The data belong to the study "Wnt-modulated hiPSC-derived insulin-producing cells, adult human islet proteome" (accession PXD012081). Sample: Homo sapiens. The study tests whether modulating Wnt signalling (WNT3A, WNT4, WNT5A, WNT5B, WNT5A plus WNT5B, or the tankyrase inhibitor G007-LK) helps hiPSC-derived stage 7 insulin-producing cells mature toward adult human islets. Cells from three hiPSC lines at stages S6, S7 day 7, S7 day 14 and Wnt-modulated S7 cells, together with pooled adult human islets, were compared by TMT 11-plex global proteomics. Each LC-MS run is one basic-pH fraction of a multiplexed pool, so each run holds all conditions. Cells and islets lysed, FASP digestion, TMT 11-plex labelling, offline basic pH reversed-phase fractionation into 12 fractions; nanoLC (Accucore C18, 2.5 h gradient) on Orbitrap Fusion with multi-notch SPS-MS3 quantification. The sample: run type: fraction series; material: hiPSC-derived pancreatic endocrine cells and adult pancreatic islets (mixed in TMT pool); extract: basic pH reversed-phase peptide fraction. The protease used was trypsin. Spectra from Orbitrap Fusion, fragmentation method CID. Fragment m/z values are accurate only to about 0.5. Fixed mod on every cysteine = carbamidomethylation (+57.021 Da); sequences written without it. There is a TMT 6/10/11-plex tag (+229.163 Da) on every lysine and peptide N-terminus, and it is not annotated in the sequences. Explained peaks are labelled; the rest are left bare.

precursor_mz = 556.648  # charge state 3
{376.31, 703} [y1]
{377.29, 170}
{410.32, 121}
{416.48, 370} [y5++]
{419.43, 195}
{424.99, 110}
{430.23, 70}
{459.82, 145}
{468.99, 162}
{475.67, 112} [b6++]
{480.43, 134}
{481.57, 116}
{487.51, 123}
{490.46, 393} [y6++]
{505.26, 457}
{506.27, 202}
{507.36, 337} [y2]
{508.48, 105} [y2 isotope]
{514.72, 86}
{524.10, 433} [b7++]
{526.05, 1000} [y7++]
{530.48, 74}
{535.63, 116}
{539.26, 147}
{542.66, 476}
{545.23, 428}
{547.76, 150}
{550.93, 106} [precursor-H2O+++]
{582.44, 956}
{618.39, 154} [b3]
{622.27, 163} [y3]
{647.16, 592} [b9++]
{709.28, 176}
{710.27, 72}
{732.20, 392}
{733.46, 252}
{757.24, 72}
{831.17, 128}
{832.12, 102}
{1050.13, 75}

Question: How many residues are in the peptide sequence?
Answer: Its length is 10 residues.

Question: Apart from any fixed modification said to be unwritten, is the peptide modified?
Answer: Yes, as follows: oxidation on M1.

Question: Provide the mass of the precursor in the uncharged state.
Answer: Multiplying (m/z − 1.00728) by 3 gives a neutral mass of 1666.922 Da.

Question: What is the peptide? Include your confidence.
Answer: M[Oxidation]LQAFLPDMK [confident, 98%]

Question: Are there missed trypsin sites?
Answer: The peptide contains none.

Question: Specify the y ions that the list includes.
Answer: y1, y2, y3, y5, y6 and y7.

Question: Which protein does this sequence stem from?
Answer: 17-beta-hydroxysteroid dehydrogenase type 1 (HSD17B1, P14061), residues 122 to 131.